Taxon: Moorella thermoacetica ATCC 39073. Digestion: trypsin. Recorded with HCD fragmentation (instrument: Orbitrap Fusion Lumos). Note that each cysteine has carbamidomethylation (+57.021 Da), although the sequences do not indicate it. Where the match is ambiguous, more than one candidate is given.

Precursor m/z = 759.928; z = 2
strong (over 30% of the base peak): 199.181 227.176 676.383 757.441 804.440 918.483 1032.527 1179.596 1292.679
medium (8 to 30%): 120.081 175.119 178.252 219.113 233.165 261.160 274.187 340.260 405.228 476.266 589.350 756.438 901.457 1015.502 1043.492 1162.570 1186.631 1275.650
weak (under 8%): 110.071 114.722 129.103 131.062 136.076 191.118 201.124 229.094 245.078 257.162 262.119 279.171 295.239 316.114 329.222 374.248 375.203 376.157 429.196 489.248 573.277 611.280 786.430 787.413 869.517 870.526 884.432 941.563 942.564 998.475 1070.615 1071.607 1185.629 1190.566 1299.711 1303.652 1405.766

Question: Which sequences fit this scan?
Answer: {"ILLFNNQSLAMVR": "very strong, 99%"}

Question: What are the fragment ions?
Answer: {"y10": 1179.596, "y9": 1032.527, "b2": 227.176, "a2": 199.181, "y11": 1292.679, "y6": 676.383, "y8": 918.483, "y7": 804.440, "y4": 476.266, "y1": 175.119, "imm. F": 120.081, "y5": 589.350, "internal-LF-28": 233.165, "b3": 340.260, "y3": 405.228, "y9-17": 1015.502, "y10-17": 1162.570, "y2": 274.187, "y11-17": 1275.650, "internal-LF": 261.160, "y8-17": 901.457, "internal-FN": 262.119, "y7-17": 787.413, "y12": 1405.766, "internal-LFN": 375.203, "y7-18": 786.430, "internal-LFNN": 489.248, "internal-NN": 229.094, "internal-SL": 201.124, "y2-17": 257.162}

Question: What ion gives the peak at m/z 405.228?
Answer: The identity of the m/z 405.228 peak is y3: the last 3 residues (MVR), charge 1+.

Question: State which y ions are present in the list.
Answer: y1, y2, y3, y4, y5, y6, y7, y8, y9, y10, y11 and y12.